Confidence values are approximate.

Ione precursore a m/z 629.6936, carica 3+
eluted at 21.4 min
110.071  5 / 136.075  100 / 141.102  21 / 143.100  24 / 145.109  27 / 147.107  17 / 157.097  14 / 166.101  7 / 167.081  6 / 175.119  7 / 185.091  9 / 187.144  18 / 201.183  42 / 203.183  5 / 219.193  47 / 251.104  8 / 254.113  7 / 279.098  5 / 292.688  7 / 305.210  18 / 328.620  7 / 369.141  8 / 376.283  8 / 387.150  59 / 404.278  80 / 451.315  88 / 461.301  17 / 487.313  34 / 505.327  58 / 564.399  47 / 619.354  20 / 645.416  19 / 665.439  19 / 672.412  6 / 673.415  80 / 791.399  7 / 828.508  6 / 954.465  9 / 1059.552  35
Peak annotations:
451.315	y1
564.399	y2
665.439	y3
828.508	y4
404.278	b1
505.327	b2
673.415	b4
1059.552	b8
487.313	b2-H2O
376.283	a1
645.416	a4
157.097	internal PS-CO
167.081	internal PS-H2O
185.091	internal PS
387.150	internal PSSD
136.075	imm(Y)
305.210	tag ion
Proposed sequence: (itraq8)-VTPAPSSDYTLK(itraq8)
ID confidence: 0.99
Calculated mass: 1886.0611 Da | Matched intensity: 68% | Neutral mass: 1886.059 Da | Order taken from the database: P3-A4, P5-D8

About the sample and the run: Proteins were digested with trypsin. These spectra were measured on Q Exactive.